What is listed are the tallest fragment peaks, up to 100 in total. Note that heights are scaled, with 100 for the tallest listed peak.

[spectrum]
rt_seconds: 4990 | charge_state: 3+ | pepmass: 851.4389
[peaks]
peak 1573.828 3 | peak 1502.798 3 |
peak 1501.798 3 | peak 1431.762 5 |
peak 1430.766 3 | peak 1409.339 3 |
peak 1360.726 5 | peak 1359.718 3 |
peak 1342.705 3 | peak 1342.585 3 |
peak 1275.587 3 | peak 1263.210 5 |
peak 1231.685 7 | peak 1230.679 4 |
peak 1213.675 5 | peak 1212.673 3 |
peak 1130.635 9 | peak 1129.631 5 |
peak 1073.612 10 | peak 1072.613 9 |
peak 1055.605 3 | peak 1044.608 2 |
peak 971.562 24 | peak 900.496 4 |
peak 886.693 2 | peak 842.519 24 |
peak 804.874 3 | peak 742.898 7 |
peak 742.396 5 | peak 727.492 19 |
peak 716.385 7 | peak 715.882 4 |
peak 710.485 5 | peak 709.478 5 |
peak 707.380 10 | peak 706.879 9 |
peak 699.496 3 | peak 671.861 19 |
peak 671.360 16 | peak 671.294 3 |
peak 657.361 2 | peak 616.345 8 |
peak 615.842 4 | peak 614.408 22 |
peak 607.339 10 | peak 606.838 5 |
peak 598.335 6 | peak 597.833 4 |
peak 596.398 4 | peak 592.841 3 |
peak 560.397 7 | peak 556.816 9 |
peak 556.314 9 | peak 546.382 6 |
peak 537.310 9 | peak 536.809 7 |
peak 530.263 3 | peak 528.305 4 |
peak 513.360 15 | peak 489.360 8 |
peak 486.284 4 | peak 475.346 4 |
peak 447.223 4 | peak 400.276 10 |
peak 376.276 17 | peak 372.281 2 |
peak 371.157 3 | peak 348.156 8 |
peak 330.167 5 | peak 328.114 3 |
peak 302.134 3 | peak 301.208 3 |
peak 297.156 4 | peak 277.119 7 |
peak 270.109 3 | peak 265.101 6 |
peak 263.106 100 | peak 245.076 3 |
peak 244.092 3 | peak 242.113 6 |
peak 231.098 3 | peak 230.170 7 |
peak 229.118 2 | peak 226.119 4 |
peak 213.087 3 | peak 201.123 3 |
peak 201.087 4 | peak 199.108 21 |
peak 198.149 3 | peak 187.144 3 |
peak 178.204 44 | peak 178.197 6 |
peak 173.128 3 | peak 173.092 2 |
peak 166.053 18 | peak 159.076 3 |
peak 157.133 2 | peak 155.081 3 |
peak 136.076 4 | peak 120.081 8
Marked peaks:
m/z 166.053: y1
m/z 263.106: y2
m/z 301.208: b1
m/z 400.276: b2
m/z 513.360: b3
m/z 614.408: b4
m/z 727.492: b5
m/z 842.519: b6
m/z 971.562: b7
m/z 1072.613: b8
m/z 1129.631: b9
m/z 1230.679: b10
m/z 1359.718: b11
m/z 1430.766: b12
m/z 1501.798: b13
m/z 199.108: y2-CH4SO
m/z 596.398: b4-H2O
m/z 709.478: b5-H2O
m/z 1212.673: b10-H2O
m/z 372.281: a2
m/z 699.496: a5
m/z 1044.608: a8
m/z 302.134: internal TEA
m/z 330.167: internal TID
m/z 348.156: internal FEA
m/z 447.223: internal VFEA
m/z 120.081: Imm-F
m/z 230.170: cleaved tag
m/z 1073.612: b8 iso1
m/z 1360.726: b11 iso1
m/z 1431.762: b12 iso1
m/z 1502.798: b13 iso1
Hits:
* [+229.1629]-AVLTIDETGTEAAAATVFEAVPM[+15.9949] (98%)
Molecular formula: C109[13C]4H183N24[15N]O39S
Monoisotopic mass: 2551.2930 Da
Cleavages seen: 15 of 22
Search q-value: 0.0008
Source protein: Alpha-1-antitrypsin 1-2 (Serpina1b, P22599)
Residues: 355-377
Protein's organism: Mus musculus
Precursor neutral mass: 2551.295 Da
Specificity: one end was not made by the enzyme
Residues whose order the peaks leave open: A14-V21

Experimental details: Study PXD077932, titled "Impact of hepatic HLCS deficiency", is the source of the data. The sample is from Mus musculus. Sample details: run type: fraction series; material: liver; genotype: Hlcs floxed; time: 24 h fasted; tmt mix: eGFP-injected control and iCre-injected Hlcs liver knockout; fraction: 14. The proteins had been digested by trypsin. Mass spectrometer Orbitrap Fusion Lumos, fragmentation HCD.